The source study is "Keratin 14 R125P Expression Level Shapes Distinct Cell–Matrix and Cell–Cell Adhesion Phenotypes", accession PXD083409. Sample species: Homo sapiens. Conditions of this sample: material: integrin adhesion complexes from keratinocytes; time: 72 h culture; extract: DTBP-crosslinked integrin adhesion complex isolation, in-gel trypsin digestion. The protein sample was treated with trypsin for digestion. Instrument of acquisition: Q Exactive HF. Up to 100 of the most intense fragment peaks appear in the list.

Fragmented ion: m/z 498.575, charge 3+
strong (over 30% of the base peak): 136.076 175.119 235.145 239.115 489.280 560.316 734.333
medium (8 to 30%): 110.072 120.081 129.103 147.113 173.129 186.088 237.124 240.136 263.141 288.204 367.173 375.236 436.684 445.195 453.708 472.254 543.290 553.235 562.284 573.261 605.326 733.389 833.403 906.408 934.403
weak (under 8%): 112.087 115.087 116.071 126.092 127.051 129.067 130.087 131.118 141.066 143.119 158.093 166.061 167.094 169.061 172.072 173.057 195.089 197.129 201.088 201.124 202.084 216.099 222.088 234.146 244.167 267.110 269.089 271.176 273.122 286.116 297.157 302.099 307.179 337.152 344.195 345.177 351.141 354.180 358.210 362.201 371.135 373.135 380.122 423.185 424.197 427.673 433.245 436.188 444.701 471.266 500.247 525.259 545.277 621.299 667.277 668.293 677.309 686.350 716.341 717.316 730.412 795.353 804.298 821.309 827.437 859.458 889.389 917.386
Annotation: 175.119 is y1 +R; 288.204 is y2 +I; 375.236 is y3 +S; 489.280 is y4 +N; 560.316 is y5 +A; 827.437 is y8 +N[-17.0265]GL; 239.115 is b2 +TH; 367.173 is b3 +Q; 424.197 is b4 +G; 553.235 is b5 +E; 667.277 is b6 +N; 821.309 is b8 +N[-17.0265]G; 934.403 is b9 +L; 158.093 is y1-NH3; 271.176 is y2-NH3; 358.210 is y3-NH3; 471.266 is y4-H2O; 472.254 is y4-NH3; 543.290 is y5-NH3; 804.298 is b8-NH3; 917.386 is b9-NH3; 906.408 is a9; 269.089 is internal-NN[-17.0265]G; 273.122 is internal-ANS; 110.072 is imm H; 112.087 is imm R-NH3
Peptide: THQGENN[-17.0265]GLANSIR, moderate; alternatively THQGEN[-17.0265]NGLANSIR, very low
The fragments leave the site open.